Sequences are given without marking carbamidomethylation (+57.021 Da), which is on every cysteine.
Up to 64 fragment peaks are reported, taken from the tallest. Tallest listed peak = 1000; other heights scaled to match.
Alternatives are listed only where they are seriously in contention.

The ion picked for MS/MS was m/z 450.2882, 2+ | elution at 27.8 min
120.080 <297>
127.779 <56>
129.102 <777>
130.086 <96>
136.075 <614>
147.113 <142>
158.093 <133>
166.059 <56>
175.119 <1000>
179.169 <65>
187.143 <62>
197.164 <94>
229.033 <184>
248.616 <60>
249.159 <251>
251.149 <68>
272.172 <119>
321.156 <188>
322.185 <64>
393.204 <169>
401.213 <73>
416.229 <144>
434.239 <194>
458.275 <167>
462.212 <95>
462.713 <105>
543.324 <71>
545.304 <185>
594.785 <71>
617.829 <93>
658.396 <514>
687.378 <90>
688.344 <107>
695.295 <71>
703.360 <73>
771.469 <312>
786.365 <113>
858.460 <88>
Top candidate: KLLSPVSR
Posterior probability: 99%
PTMs: none
Precursor mass error: +2.0 ppm
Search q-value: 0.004
From protein: Liprin-alpha-4 (PPFIA4, O75335)
Residues: 678-685
Protein's organism: Homo sapiens
Precursor neutral mass: 898.562 Da
Order taken from the database: P5-S7
Peaks accounted for: 158.093 = y1-NH3 | 175.119 = y1 | 458.275 = y4 | 545.304 = y5 | 658.396 = y6 | 771.469 = y7

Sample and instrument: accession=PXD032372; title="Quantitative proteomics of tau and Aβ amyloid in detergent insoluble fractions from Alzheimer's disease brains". Species: Homo sapiens. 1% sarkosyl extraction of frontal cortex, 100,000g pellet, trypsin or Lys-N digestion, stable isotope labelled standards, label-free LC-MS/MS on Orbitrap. The sample: material: frontal cortex; clinical group: Alzheimer's disease. The proteins had been digested by trypsin. Peptides were fragmented with HCD and the spectra were recorded on Orbitrap Eclipse.